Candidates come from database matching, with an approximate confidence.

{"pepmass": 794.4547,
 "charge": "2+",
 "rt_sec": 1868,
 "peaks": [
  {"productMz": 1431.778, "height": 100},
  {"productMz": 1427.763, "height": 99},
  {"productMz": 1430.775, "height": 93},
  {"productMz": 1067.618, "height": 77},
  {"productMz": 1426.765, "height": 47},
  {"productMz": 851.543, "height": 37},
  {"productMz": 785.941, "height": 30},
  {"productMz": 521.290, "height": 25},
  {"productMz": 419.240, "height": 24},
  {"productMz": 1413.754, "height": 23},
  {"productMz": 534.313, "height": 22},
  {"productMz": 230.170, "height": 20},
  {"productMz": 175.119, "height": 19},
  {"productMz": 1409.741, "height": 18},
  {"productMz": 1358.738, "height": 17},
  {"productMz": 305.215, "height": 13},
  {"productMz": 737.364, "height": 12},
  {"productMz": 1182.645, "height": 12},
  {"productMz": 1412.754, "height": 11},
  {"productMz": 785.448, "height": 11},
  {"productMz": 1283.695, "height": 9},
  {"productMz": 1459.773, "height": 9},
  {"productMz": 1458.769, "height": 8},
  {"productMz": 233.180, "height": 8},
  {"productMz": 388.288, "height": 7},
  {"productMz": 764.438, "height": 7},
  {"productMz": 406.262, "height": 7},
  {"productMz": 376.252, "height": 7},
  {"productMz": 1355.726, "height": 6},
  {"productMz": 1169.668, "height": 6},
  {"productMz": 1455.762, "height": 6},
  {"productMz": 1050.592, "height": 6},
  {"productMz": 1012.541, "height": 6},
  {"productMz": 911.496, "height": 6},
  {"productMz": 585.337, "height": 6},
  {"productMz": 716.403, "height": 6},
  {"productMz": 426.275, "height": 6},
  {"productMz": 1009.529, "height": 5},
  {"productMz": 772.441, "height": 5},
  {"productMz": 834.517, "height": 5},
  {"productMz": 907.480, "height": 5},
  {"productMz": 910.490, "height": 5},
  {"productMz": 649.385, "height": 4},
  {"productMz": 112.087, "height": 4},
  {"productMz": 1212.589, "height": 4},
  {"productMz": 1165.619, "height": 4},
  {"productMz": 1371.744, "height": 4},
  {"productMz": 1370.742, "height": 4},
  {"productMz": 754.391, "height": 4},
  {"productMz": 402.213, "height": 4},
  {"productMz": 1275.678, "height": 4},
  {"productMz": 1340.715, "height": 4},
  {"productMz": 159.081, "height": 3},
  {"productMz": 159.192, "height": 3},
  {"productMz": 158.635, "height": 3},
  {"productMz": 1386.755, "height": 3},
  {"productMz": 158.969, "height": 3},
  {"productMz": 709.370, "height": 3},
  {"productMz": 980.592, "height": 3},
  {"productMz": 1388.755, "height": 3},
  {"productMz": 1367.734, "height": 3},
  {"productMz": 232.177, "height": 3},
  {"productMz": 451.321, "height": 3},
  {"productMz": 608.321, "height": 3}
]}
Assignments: 112.087 (immonium R-NH3); 175.119 (y1); 305.215 (intact tag); 402.213 (y3-NH3); 406.262 (b1); 419.240 (y3); 426.275 (y4(2+)); 521.290 (b2); 534.313 (y6(2+)); 585.337 (b5(2+)); 608.321 (b3); 649.385 (int SEK[TMTpro]); 709.370 (a4); 737.364 (b4); 785.448 (precursor-H2O(2+)); 785.941 (precursor-NH3(2+)); 834.517 (y4-NH3); 851.543 (y4); 980.592 (y5); 1050.592 (y6-NH3); 1067.618 (y6); 1165.619 (y7-NH3); 1169.668 (b5); 1182.645 (y7)
Hits:
1. [TMTpro]-TDSEK[TMTpro]PFR | secure, 99%
Modified residues: a TMTpro tag on the N-terminus and a TMTpro tag on K5
Theoretical neutral mass: 1586.8914 Da
Intensity explained: 37%
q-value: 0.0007
Order not shown by the fragments: P6-F7

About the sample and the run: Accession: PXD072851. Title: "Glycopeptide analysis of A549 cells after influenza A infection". Digest: trypsin. The technique used to fragment the peptides was HCD.